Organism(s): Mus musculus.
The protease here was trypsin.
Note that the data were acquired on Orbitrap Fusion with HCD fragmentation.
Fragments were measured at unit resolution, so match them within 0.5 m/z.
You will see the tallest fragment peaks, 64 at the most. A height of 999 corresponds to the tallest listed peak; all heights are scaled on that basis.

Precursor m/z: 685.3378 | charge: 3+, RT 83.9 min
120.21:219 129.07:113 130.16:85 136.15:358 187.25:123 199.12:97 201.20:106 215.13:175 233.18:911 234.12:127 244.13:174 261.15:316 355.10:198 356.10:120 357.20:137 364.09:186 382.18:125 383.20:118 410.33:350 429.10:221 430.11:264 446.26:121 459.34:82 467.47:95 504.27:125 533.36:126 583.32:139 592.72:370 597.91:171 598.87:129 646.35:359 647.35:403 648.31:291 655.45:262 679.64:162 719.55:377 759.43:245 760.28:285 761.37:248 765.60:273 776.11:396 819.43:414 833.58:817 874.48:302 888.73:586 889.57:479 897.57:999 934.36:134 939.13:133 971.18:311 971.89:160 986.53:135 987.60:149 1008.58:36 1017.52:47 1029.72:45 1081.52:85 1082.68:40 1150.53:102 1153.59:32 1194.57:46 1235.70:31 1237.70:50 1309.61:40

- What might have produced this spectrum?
  LFQDLQDLFDPSRNM(ox)AK - 0.99

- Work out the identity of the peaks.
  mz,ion
120.21,imm F
129.07,y1-H2O
201.20,y2-NH3
233.18,a2
261.15,b2
410.33,y7 2+
504.27,b4
597.91,y10 2+
655.45,y11 2+
679.64,precursor-H2O 3+
719.55,y12 2+
776.11,y13 2+
819.43,y7
833.58,y14 2+
897.57,y15 2+
934.36,y8
971.18,y16 2+
1081.52,y9
1082.68,y9 13C
1194.57,y10
1235.70,b10
1309.61,y11

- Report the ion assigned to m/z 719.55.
  The m/z 719.55 peak is y12 2+, meaning the last 12 residues (QDLFDPSRNMAK), charge 2+.

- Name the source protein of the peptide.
  Rap guanine nucleotide exchange factor 2 (Rapgef2, Q8CHG7), residues 836 to 852.

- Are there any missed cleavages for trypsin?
  Yes; the enzyme missed 1, after R13.

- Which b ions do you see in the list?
  b2, b4 and b10.